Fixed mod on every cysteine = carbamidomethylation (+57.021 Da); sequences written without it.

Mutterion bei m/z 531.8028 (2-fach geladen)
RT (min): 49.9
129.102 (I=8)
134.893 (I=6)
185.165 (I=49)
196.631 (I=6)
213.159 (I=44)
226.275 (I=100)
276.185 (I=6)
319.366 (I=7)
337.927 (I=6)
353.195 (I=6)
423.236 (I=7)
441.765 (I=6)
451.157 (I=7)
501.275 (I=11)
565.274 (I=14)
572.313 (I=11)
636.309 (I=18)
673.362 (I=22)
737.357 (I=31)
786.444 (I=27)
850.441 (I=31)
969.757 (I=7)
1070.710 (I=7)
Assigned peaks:
565.274: y5
636.309: y6
737.357: y7
850.441: y8
213.159: b2
501.275: y5-64
572.313: y6-64
673.362: y7-64
786.444: y8-64
185.165: a2
Likeliest peptide: VLLTASGVM(ox)R
Match probability: 90%
Matched intensity: 59%
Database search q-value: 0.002
Taxon: Chlamydomonas reinhardtii
Precursor neutral mass: 1061.591 Da

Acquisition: Species listed for the study: Synechocystis sp. PCC 6803 and Chlamydomonas reinhardtii. Sample conditions: extract: co-immunoprecipitation eluate, in-gel trypsin digest. Digest: trypsin. Acquired with HCD fragmentation.